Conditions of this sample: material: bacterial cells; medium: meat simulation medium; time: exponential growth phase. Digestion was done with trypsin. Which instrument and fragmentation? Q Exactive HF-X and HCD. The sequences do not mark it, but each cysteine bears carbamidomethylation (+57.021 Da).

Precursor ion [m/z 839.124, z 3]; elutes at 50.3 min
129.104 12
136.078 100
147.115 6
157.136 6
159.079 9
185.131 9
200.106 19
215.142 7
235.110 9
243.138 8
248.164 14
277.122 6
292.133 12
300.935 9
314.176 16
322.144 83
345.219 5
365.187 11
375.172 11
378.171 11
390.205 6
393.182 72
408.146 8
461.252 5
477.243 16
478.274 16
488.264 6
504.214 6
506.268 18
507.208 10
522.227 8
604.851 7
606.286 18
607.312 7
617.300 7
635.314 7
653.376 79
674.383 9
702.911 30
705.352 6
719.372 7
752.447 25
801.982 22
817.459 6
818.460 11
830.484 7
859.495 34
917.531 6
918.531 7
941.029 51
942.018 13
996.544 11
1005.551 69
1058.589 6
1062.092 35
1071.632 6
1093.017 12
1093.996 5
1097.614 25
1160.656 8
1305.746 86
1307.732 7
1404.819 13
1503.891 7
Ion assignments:
129.10  y1-H2O
136.08  imm Y
147.12  y1
157.14  AI-CO internal
159.08  b2
185.13  AI internal
215.14  IE-CO internal
235.11  YA internal
243.14  IE internal
248.16  y2
292.13  GYA internal
314.18  AIE internal
322.14  b3
365.19  a4
375.17  b4-H2O
378.17  YDV internal
393.18  b4
408.15  EYD internal
477.24  YAIE internal
478.27  a5
506.27  b5
604.85  y10 2+
617.30  b6-H2O
635.31  b6
653.38  y11 2+
674.38  y6
702.91  y12 2+
752.45  y13 2+
801.98  y14 2+
830.48  y7
859.50  y15 2+
941.03  y16 2+
996.54  y17-H2O 2+
1005.55  y17 2+
1062.09  y18 2+
1071.63  y9
1097.61  y19 2+
1305.75  y11
1404.82  y12
1503.89  y13
Likeliest peptide: TGYAIEYDVVVPHQLRPSLETK (very high, 99%)
Mods: none; Intensity explained: 83%; Bond coverage: 16 of 21; From protein: tRNA uridine 5-carboxymethylaminomethyl modification enzyme MnmG (mnmG, A0AAW8RDJ3); Protein positions: 342-363; Measured neutral mass: 2514.350 Da